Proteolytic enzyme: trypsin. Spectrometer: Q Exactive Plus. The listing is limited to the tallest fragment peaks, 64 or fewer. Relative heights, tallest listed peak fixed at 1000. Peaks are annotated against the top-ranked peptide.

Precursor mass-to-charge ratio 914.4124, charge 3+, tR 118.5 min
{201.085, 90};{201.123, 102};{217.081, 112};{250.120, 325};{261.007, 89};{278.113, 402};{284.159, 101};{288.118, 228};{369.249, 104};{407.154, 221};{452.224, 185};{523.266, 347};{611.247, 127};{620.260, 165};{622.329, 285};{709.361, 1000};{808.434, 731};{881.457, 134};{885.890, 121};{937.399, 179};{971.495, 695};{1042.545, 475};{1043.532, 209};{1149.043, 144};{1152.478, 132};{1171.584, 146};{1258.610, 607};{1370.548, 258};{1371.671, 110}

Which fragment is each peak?
452.224,y3 +NYR
523.266,y4 +A
622.329,y5 +V
709.361,y6 +S
808.434,y7 +V
971.495,y8 +Y
1042.545,y9 +A
1171.584,y10 +E
1258.610,y11 +S
1371.671,y12 +I
278.113,b2 +NY
407.154,b3 +E
937.399,b8
1152.478,b10 +SQ
620.260,b11 2+ +S
1370.548,b12 +M
885.890,b16 2+
611.247,b11-H2O 2+
250.120,a2
201.085,internal EA
201.123,internal IS
217.081,internal ES
288.118,internal SEA

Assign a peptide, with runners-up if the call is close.
NYESGKEESQSMISEAYVSVANYR (confidence 90%)

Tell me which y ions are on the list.
y3, y4, y5, y6, y7, y8, y9, y10, y11 and y12.

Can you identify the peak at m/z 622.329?
Ion y5 is the peak at m/z 622.329: the last 5 residues (VANYR), charge 1+.

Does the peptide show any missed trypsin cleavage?
Count: 1. Location: after K6.